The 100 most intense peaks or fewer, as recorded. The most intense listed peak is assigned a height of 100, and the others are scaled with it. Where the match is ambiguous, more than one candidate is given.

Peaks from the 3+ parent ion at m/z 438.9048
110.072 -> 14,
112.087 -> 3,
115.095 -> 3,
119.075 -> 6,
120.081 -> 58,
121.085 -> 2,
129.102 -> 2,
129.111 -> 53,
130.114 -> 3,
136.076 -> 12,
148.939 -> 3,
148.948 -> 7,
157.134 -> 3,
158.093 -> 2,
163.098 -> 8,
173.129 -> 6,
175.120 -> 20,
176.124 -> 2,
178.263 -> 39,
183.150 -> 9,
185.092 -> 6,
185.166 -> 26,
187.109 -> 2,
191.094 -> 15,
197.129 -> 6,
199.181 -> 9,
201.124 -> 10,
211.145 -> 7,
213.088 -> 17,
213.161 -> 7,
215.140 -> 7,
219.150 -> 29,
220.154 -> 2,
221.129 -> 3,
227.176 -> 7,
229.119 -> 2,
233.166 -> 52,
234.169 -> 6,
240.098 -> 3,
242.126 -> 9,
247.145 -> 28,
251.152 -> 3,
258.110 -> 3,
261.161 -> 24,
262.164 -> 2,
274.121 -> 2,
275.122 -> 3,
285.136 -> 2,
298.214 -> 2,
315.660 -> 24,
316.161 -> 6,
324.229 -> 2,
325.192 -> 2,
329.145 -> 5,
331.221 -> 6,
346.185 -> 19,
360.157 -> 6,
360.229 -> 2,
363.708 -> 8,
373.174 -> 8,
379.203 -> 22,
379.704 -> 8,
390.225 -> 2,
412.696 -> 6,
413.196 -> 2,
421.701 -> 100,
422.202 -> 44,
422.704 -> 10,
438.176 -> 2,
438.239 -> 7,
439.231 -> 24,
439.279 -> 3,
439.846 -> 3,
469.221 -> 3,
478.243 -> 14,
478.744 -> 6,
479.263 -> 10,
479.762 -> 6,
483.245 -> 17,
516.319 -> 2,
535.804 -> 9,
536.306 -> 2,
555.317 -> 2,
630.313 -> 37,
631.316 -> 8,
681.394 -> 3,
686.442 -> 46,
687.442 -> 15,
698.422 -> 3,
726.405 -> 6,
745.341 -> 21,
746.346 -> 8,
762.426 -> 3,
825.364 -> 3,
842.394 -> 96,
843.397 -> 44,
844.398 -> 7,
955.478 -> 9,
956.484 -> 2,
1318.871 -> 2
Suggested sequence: IFVLPDFHGNR (99%)
Elemental formula: C62H91N17O15; Theoretical neutral mass: 1313.6881 Da; Mass error: +3.4 ppm; Share of listed intensity explained: 66%; Cleavages seen: 8 of 10; Protein's organism: Rhizobium etli; Order taken from the database: I1-F2, G9-N10
What each peak is:
imm H	110.07
imm R-NH3	112.09
imm F	120.08
imm F 13C	121.09
y1-NH3	158.09
y1	175.12
y1 13C	176.12
int(LP-CO)	183.15
int(PD-CO)	185.09
int(VL-CO)	185.17
int(LP)	211.15
int(PD)	213.09
int(VL)	213.16
int(FV-CO)	219.15
int(FV-CO) 13C	220.15
a2	233.17
a2 13C	234.17
y4++	242.13
int(FV)	247.15
b2	261.16
b2 13C	262.16
int(FH)	285.14
y5++	315.66
y5++ 13C	316.16
y3	346.19
int(PDF)	360.16
b3	360.23
y6++	373.17
y7-H2O++	412.70
y7-H2O++ 13C	413.20
y7++	421.70
y7++ 13C	422.20
y7++ 13C2	422.70
y8++	478.24
y8++ 13C	478.74
y4	483.25
y5	630.31
y5 13C	631.32
y6	745.34
y6 13C	746.35
y7-NH3	825.36
y7	842.39
y7 13C	843.40
y7 13C2	844.40
y8	955.48
y8 13C	956.48

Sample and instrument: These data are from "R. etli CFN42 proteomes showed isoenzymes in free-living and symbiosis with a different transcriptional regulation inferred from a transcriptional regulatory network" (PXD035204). Species of origin: Rhizobium etli CFN 42. Conditions of this sample: strain: CFN42; material: bacteroids from root nodules; setting: symbiosis with Phaseolus vulgaris; time: 18 days post-inoculation. The protease here was trypsin. Precursors were fragmented using HCD; instrument: LTQ.